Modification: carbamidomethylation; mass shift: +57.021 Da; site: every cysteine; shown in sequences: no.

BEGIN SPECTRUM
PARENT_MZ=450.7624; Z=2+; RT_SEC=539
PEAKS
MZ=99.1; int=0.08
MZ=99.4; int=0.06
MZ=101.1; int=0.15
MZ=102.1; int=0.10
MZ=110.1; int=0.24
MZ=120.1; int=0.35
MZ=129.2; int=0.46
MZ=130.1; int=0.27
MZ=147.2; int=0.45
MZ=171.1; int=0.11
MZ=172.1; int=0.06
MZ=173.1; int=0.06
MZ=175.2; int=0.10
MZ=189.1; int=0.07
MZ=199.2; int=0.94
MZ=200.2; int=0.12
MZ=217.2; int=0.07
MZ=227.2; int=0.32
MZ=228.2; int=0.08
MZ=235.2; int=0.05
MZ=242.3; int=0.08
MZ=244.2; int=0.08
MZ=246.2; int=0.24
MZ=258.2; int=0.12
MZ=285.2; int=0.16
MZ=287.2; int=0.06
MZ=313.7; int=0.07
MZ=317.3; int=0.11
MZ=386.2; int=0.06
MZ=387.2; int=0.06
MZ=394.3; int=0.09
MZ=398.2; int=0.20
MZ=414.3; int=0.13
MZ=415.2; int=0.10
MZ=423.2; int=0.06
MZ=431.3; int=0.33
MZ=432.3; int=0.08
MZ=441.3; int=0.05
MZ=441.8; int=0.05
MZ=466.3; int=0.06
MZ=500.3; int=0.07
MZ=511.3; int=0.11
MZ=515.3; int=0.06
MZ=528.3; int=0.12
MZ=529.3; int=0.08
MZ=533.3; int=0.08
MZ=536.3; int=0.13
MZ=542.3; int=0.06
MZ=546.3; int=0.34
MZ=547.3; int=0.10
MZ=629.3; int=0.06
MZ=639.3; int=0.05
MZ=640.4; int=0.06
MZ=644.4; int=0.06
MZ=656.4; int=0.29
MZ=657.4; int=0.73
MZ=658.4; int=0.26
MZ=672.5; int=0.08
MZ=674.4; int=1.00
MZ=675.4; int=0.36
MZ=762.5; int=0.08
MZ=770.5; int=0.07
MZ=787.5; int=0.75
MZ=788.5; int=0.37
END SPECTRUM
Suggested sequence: ILQDNGLK
Estimated confidence: firm, 99%
Close rivals: none
Calculated monoisotopic mass: 899.5076 Da
Backbone bonds with an ion: 6 of 7
Source protein: D-isomer specific 2-hydroxyacid dehydrogenase NAD-binding (Nmar_1258, A9A1H5)
Position in protein: 20-27
Protein's organism: Nitrosopumilus maritimus
Neutral mass: 899.510 Da
Order not fixed by the main ion series: G6-L7
Peak assignments:
- 129.2: y1-H2O
- 147.2: y1
- 199.2: a2
- 227.2: b2
- 242.3: y2-H2O
- 317.3: y3
- 394.3: y7²⁺
- 414.3: y4-NH3
- 431.3: y4
- 432.3: y4+i
- 441.8: p-H2O²⁺
- 528.3: y5-H2O
- 546.3: y5
- 547.3: y5+i
- 656.4: y6-H2O
- 674.4: y6
- 675.4: y6+i
- 770.5: y7-NH3
- 787.5: y7
- 788.5: y7+i

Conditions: Source species: Nitrosopumilus maritimus SCM1. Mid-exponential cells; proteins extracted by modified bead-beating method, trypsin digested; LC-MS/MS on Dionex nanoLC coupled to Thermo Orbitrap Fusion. Sample details: strain: SCM1; material: whole cells; medium: trace metal clean medium with 1 mM ammonia. The protease here was trypsin. Tandem mass spectra were obtained on Orbitrap Fusion. Low-resolution MS/MS; allow 0.5 m/z on fragment masses.